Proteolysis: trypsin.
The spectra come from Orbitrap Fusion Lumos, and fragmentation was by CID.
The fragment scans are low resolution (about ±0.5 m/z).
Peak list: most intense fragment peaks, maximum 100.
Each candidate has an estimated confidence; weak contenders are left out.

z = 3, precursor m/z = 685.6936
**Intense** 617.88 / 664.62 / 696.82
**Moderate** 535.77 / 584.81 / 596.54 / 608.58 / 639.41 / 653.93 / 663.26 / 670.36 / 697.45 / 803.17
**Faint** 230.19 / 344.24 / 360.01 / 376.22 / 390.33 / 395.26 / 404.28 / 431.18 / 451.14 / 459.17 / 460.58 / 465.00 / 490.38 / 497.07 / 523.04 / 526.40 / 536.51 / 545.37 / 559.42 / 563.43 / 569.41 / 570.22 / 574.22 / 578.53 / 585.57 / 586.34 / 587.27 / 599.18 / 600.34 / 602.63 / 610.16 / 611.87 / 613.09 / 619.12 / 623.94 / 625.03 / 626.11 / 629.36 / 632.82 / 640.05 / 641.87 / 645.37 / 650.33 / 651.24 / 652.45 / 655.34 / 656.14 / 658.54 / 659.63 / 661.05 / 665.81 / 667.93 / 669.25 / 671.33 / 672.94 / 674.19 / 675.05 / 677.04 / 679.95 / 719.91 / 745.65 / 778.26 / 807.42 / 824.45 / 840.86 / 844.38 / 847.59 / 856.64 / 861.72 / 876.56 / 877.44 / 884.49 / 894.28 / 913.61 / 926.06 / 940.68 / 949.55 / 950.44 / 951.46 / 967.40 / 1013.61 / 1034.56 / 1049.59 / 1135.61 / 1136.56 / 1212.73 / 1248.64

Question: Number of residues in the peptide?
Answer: 13 amino acid residues.

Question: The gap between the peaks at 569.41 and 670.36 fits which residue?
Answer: A difference of 100.95 is observed; it matches threonine (T), residue mass 101.05.

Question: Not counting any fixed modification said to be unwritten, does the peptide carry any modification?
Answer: Reportable modification: yes; a TMT 6/10/11-plex tag on the N-terminus, a TMT 6/10/11-plex tag on K7 and oxidation on M11.

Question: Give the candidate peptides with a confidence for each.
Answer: [TMT6plex]-NPQTHLK[TMT6plex]DPDM[Oxidation]VW, probability 0.99

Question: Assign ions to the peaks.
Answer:
ion	m/z
y5	663.26
y7	1135.61
y12++	856.64
b1	344.24
b3	569.41
b4	670.36
b5	807.42
b5++	404.28
b7++	639.41
b8++	696.82
b10++	803.17
b10+++	535.77
b11++	876.56
b11+++	584.81
b12++	926.06
b12+++	617.88
b4 M+1	671.33
y7 M+1	1136.56

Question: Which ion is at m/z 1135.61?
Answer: The signal at m/z 1135.61 corresponds to y7, namely the last 7 residues (KDPDMVW), charge 1+.

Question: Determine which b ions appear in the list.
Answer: b1, b3, b4, b5, b7, b8, b10, b11 and b12.

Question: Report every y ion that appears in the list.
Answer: y5, y7 and y12.